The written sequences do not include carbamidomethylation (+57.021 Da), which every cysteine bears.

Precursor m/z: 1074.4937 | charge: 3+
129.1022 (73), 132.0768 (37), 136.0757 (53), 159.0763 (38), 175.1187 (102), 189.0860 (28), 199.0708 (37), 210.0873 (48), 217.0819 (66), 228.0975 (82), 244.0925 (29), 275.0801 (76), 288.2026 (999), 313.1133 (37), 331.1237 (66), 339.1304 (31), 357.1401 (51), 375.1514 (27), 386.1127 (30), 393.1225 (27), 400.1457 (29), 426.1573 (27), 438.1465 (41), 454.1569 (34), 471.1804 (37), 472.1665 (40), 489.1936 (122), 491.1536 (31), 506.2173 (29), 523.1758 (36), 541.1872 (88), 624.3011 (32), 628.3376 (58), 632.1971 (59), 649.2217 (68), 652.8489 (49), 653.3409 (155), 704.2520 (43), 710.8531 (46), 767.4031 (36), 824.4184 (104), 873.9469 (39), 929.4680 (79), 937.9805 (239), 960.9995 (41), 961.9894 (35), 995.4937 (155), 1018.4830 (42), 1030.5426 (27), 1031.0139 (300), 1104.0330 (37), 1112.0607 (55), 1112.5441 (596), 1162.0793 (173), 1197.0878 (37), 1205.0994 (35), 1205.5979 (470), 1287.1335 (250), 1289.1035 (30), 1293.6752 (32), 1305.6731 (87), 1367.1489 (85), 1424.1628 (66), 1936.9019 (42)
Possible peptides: {"ASSENCYSVYADQVNIDYLMNRPQN[+0.9840]LR": 0.98}
Modified residues: deamidation on N25; Precursor error: +1.2 ppm; Backbone bonds with an ion: 18 of 26; From protein: A-kinase anchor protein 4 (AKAP4, Q5JQC9); Protein positions: 150-176; Observed mass: 3220.459 Da
Assigned peaks: immonium Y at 136.0757, b2 at 159.0763, y1 at 175.1187, internal-SE-CO at 189.0860, internal-SE-H2O at 199.0708, internal-SE at 217.0819, b3-H2O at 228.0975, internal-EN at 244.0925, internal-NC at 275.0801, y2 at 288.2026, internal-SEN-H2O at 313.1133, internal-SEN at 331.1237, b4-H2O at 357.1401, b4 at 375.1514, internal-NCY at 438.1465, b5-H2O at 471.1804, b5-NH3 at 472.1665, b5 at 489.1936, internal-SENC at 491.1536, y5 at 628.3376, b6-NH3 at 632.1971, b6 at 649.2217, y10++ at 653.3409, y11++ at 710.8531, y12++ at 767.4031, y13++ at 824.4184, y14++ at 873.9469, y15-NH3++ at 929.4680, y15++ at 937.9805, y16++ at 995.4937, y17++ at 1031.0139, y18-NH3++ at 1104.0330, y18++ at 1112.5441, y19++ at 1162.0793, y20-NH3++ at 1197.0878, y20++ at 1205.5979, y21++ at 1287.1335, y10 at 1305.6731, y22++ at 1367.1489, y23++ at 1424.1628

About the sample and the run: Biological source: Homo sapiens. The sample: material: ejaculated spermatozoa. The proteins had been digested by trypsin. Method used for fragmentation: HCD.